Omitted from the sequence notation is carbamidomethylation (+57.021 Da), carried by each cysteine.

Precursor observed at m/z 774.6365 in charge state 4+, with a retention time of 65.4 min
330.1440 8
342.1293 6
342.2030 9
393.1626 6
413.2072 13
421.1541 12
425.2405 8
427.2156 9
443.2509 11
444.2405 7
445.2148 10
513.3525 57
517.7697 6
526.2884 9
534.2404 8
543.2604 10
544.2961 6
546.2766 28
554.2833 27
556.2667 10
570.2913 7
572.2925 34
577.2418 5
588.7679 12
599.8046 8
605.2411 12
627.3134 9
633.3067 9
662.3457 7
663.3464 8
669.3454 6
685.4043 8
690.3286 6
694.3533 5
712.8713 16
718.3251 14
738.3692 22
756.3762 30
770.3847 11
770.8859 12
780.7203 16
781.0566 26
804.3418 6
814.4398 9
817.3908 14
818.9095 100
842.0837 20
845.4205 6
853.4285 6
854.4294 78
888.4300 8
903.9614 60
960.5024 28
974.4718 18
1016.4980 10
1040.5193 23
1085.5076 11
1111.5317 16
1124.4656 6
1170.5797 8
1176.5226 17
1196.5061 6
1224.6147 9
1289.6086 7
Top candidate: VIETEPSPYCIVAPDTVIHCEGDPIKR (prob. 99%)
PTMs: only the fixed ones; Chemical formula: C135H215N35O44S2; Mass error: +2.1 ppm; Share of listed intensity explained: 82%; Residues whose order the peaks leave open: V1-E3, G22-D23, P24-R27
Labelled peaks:
330.1440 8 ?
342.1293 6 ?
342.2030 9 b3
393.1626 6 ?
413.2072 13 ?
421.1541 12 internal PYC
425.2405 8 b4-18
427.2156 9 ?
443.2509 11 b4
444.2405 7 ?
445.2148 10 ?
513.3525 57 y4
517.7697 6 ?
526.2884 9 internal PDTVI
534.2404 8 internal PYCI
543.2604 10 ?
544.2961 6 a5
546.2766 28 y14^3
554.2833 27 b5-18
556.2667 10 y9^2
570.2913 7 ?
572.2925 34 b5
577.2418 5 ?
588.7679 12 ?
599.8046 8 ?
605.2411 12 internal PSPYC
627.3134 9 ?
633.3067 9 internal PYCIV
662.3457 7 y11^2
663.3464 8 internal PDTVIH
669.3454 6 b6
685.4043 8 y6
690.3286 6 ?
694.3533 5 ?
712.8713 16 y12^2
718.3251 14 internal PSPYCI
738.3692 22 b7-18
756.3762 30 b7
770.3847 11 y13^2
770.8859 12 y13^2+i
780.7203 16 y20^3
781.0566 26 y20^3+i
804.3418 6 ?
814.4398 9 y7
817.3908 14 ?
818.9095 100 y14^2
842.0837 20 y22^3
845.4205 6 y15-18^2
853.4285 6 b8
854.4294 78 y15^2
888.4300 8 ?
903.9614 60 y16^2
960.5024 28 y17^2
974.4718 18 y8
1016.4980 10 b9
1040.5193 23 y18^2
1085.5076 11 ?
1111.5317 16 y9
1124.4656 6 ?
1170.5797 8 y20^2
1176.5226 17 b10
1196.5061 6 ?
1224.6147 9 y10
1289.6086 7 b11

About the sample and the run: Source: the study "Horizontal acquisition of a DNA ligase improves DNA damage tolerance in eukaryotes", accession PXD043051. The sample was taken from Adineta vaga. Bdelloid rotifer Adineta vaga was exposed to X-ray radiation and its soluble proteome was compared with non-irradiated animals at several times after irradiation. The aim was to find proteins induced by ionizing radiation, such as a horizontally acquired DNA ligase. Sample details: material: whole animal soluble protein extract. enzyme=trypsin. For these measurements the instrument was timsTOF Pro.